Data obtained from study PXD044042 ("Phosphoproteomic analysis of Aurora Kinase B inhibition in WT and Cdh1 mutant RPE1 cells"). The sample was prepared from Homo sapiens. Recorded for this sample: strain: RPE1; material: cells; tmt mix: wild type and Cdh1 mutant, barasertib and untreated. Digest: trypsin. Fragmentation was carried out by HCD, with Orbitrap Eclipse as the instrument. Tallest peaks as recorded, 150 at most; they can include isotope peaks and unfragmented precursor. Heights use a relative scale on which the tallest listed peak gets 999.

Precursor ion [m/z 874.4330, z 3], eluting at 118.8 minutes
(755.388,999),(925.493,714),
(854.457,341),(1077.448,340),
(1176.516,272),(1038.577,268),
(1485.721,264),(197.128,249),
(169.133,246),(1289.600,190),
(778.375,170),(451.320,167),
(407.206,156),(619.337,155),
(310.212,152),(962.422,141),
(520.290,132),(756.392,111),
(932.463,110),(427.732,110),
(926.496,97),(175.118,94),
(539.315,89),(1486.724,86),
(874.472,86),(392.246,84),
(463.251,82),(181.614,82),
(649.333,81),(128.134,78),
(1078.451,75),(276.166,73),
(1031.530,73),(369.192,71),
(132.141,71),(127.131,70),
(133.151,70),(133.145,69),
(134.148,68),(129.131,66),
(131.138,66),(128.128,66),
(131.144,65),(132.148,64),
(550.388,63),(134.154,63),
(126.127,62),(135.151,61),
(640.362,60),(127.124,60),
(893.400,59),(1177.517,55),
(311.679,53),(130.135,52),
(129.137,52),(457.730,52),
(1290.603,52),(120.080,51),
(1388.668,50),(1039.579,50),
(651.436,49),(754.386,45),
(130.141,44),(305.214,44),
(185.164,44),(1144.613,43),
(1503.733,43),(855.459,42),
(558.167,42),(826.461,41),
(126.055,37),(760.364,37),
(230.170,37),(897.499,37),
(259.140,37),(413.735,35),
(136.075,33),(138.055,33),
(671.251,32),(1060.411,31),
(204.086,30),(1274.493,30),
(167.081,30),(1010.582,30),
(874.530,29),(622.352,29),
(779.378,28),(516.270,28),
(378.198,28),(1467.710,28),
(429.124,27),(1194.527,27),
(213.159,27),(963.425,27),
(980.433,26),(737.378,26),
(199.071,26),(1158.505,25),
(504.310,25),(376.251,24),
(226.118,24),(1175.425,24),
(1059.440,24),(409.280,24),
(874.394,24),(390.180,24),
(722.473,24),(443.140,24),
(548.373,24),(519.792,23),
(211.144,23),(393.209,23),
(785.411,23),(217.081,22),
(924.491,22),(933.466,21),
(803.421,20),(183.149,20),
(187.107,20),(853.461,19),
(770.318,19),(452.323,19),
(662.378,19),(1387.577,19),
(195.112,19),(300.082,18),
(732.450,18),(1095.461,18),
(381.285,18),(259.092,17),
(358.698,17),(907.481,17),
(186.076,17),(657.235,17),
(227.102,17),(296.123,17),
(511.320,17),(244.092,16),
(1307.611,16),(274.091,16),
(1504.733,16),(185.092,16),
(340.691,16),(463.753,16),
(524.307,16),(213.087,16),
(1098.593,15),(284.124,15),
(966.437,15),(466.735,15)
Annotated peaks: {"120.080": "imm F", "126.127": "reporter ion", "127.124": "reporter ion", "127.131": "reporter ion", "128.128": "reporter ion", "128.134": "reporter ion", "129.131": "reporter ion", "129.137": "reporter ion", "130.135": "reporter ion", "130.141": "reporter ion", "131.138": "reporter ion", "131.144": "reporter ion", "132.141": "reporter ion", "132.148": "reporter ion", "133.145": "reporter ion", "133.151": "reporter ion", "134.148": "reporter ion", "134.154": "reporter ion", "135.151": "reporter ion", "169.133": "internal PV-CO", "175.118": "y1", "183.149": "internal LP-CO", "185.164": "internal VL-CO", "197.128": "internal PV", "199.071": "internal TD-H2O", "211.144": "internal LP", "213.159": "internal VL", "217.081": "internal TD", "259.092": "internal EE", "259.140": "y2-NH3", "276.166": "y2", "305.214": "whole tag", "310.212": "internal LPV", "390.180": "y3-NH3", "392.246": "b1", "407.206": "y3", "409.280": "internal PVLV", "511.320": "a2", "520.290": "y4", "524.307": "internal PVLVD", "539.315": "b2", "622.352": "b3-H2O", "640.362": "b3", "649.333": "y5", "737.378": "b4-H2O", "755.388": "b4", "756.392": "b4 M+1", "760.364": "y6-H2O", "778.375": "y6", "779.378": "y6 M+1", "826.461": "a5", "854.457": "b5", "855.459": "b5 M+1", "893.400": "y7", "897.499": "a6", "907.481": "b6-H2O", "925.493": "b6", "926.496": "b6 M+1", "962.422": "y8-H3PO4", "963.425": "y8-H3PO4 M+1", "1010.582": "a7", "1038.577": "b7", "1039.579": "b7 M+1", "1077.448": "y9-H3PO4", "1078.451": "y9-H3PO4 M+1", "1175.425": "y9", "1176.516": "y10-H3PO4", "1177.517": "y10-H3PO4 M+1", "1274.493": "y10", "1289.600": "y11-H3PO4", "1290.603": "y11-H3PO4 M+1", "1387.577": "y11", "1388.668": "y12-H3PO4", "1485.721": "y13-H3PO4", "1486.724": "y13-H3PO4 M+1"}
Call: (+304.21)-SFTDVALPVLVDS(+79.97)DEEIMTR - 99%
Modifications: a TMTpro tag on the N-terminus and phosphorylation on S13
Molecular formula: C105[13C]7H183N24[15N]2O41PS
Calculated monoisotopic mass: 2620.2668 Da
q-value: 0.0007
From protein: Transmembrane protein 87B (TMEM87B, Q96K49)
Residues: 522-541
Measured neutral mass: 2620.277 Da
Specificity: one end was not made by the enzyme
Order not fixed by the main ion series: P8-V9, D12-S13